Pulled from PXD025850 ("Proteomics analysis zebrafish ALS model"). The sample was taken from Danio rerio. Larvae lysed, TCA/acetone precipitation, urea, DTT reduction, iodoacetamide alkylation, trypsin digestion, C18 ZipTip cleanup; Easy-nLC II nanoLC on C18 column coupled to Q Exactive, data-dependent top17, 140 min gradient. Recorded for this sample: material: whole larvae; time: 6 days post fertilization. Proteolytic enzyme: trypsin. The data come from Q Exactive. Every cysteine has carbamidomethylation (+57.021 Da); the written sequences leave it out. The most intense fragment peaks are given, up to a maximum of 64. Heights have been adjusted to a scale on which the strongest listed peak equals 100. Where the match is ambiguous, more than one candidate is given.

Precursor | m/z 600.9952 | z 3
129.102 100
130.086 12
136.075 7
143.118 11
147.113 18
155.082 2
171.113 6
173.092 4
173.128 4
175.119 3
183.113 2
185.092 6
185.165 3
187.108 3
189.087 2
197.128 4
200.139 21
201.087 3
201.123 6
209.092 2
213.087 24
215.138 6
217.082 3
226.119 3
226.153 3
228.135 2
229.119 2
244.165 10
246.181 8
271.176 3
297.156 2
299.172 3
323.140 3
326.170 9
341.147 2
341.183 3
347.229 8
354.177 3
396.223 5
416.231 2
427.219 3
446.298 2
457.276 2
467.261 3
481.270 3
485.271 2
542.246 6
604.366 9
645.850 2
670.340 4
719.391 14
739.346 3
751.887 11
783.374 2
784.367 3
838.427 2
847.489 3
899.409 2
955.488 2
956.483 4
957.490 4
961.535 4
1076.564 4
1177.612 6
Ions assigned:
147.11	y1
246.18	y2
347.23	y3
446.30	y4
604.37	y6
719.39	y7
847.49	y8
961.54	y9
481.27	y9^2
1076.56	y10
1177.61	y11
645.85	y12^2
751.89	y14^2
171.11	b2
129.10	y1-18
130.09	y1-17
215.14	y4-17^2
143.12	a2
326.17	internal-PDI
341.18	internal-KPD
427.22	internal-PDIT
542.25	internal-PDITD
Possible identities:
- VAKPDITDNKDGTVTVK (99%)
Modifications: none
Formula: C77H133N21O28
Calculated mass: 1799.9629 Da
Share of listed intensity explained: 58%
Bond coverage: 13 of 16
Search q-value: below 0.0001
Measured neutral mass: 1799.964 Da
Order not fixed by the main ion series: V1-A2, P4-D5, G12-T13